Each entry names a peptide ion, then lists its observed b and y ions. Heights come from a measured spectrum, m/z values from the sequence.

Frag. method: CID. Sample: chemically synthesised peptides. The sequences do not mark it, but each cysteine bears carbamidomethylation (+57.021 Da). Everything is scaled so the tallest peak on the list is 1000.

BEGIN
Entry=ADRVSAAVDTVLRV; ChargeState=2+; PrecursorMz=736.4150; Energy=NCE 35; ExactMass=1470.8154
# m/z (Th)	rel_int	ion
274.187	9	y2+
336.177	2	b7++
343.172	53	b3+
387.271	18	y3+
401.245	9	y7++
442.241	17	b4+
443.225	8	b9++
472.282	14	y9++
486.340	19	y4+
493.749	29	b10++
529.273	10	b5+
543.283	32	b11++
565.332	19	y11++
587.388	649	y5+
599.825	31	b12++
600.310	31	b6+
643.383	1000	y12++
671.347	38	b7+
677.875	347	b13++
702.414	52	y6+
770.416	46	b8+
801.483	52	y7+
872.520	49	y8+
885.442	657	b9+
943.557	54	y9+
986.490	45	b10+
1030.589	137	y10+
1085.559	64	b11+
1129.658	115	y11+
1198.643	43	b12+
1354.744	2	b13+
END

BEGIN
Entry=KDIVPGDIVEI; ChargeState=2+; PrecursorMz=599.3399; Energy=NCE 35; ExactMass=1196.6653
# m/z (Th)	rel_int	ion
244.129	58	b2+
261.145	47	y2+
277.171	1	b5++
357.213	28	b3+
360.213	19	y3+
419.737	7	b8++
456.282	1000	b4+
469.271	46	b9++
473.297	16	y4+
533.793	310	b10++
553.334	16	b5+
588.324	2	y5+
610.356	3	b6+
645.345	7	y6+
725.383	31	b7+
742.398	889	y7+
838.467	74	b8+
841.467	28	y8+
937.535	247	b9+
954.551	3	y9+
1066.578	99	b10+
1069.578	1	y10+
END

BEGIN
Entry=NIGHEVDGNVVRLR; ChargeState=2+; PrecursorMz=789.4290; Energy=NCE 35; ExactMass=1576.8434
# m/z (Th)	rel_int	ion
228.134	5	b2+
285.156	9	b3+
288.203	22	y2+
383.180	5	b7++
407.256	34	y7++
422.215	60	b4+
444.304	28	y3+
468.712	22	b9++
514.304	59	y9++
518.246	25	b10++
543.373	40	y4+
551.257	151	b5+
578.825	25	y10++
642.441	90	y5+
647.355	33	y11++
650.326	133	b6+
675.865	107	y12++
702.373	105	b13++
732.408	97	y13++
765.353	747	b7+
813.505	1000	y7+
822.374	19	b8+
928.532	44	y8+
936.417	69	b9+
1027.601	57	y9+
1035.485	29	b10+
1134.554	46	b11+
1156.643	12	y10+
1290.655	42	b12+
1350.724	6	y12+
1403.739	93	b13+
END

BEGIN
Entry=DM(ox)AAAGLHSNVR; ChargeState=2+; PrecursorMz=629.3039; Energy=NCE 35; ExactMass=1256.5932
# m/z (Th)	rel_int	ion
175.119	1	y1+
263.070	169	b2+
274.187	37	y2+
334.107	272	b3+
363.206	29	y6++
388.230	115	y3+
391.717	38	y7++
392.176	38	b8++
405.144	170	b4+
462.754	184	y9++
475.262	474	y4+
476.181	215	b5+
498.273	385	y10++
533.202	65	b6+
542.248	15	b11++
571.790	702	y11++
612.321	792	y5+
646.286	102	b7+
725.405	196	y6+
782.427	1000	y7+
783.345	615	b8+
853.464	781	y8+
870.377	52	b9+
924.501	277	y9+
984.420	32	b10+
995.538	219	y10+
1083.489	84	b11+
END

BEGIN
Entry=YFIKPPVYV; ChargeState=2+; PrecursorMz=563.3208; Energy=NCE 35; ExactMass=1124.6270
# m/z (Th)	rel_int	ion
281.150	300	y2+
311.139	564	b2+
325.189	1	b5++
351.713	1	y6++
373.715	10	b6++
380.218	8	y3+
408.255	8	y7++
423.250	19	b7++
424.223	188	b3+
477.271	9	y4+
481.789	19	y8++
504.781	745	b8++
552.318	81	b4+
574.324	281	y5+
649.371	3	b5+
702.419	359	y6+
746.424	3	b6+
815.503	1000	y7+
845.492	573	b7+
962.571	27	y8+
1008.555	217	b8+
END

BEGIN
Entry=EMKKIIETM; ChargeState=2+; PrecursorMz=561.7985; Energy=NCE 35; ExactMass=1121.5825
# m/z (Th)	rel_int	ion
251.106	574	y2+
259.144	6	b4++
261.090	43	b2+
315.686	2	b5++
367.709	15	y6++
372.228	14	b6++
380.149	109	y3+
389.185	11	b3+
431.757	133	y7++
436.749	25	b7++
487.273	349	b8++
493.233	108	y4+
497.277	1000	y8++
517.280	41	b4+
606.317	63	y5+
630.364	79	b5+
734.412	260	y6+
743.448	215	b6+
862.507	198	y7+
872.491	255	b7+
973.539	111	b8+
993.547	14	y8+
END